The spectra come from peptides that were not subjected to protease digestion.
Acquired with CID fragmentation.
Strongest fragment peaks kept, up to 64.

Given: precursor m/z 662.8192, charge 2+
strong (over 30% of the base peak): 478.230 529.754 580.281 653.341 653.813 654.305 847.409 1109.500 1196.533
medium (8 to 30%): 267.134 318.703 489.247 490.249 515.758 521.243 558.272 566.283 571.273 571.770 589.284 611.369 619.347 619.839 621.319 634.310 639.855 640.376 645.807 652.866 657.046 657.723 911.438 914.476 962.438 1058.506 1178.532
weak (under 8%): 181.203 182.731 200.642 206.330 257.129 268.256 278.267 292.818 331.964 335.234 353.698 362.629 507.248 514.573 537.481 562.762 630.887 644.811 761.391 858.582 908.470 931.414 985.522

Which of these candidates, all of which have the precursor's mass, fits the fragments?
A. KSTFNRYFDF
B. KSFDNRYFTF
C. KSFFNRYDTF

B

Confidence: 99%
Fragment ions:
y6	847.409
precursor-H2O++	653.813
precursor-NH3++	654.305
y9	1196.533
b4	478.230
b9++	580.281
b8++	529.754
y8	1109.500
y7	962.438
b9-NH3++	571.770
b9-H2O++	571.273
b8	1058.506
b8-NH3++	521.243
y9-H2O	1178.532
y2	267.134
b7	911.438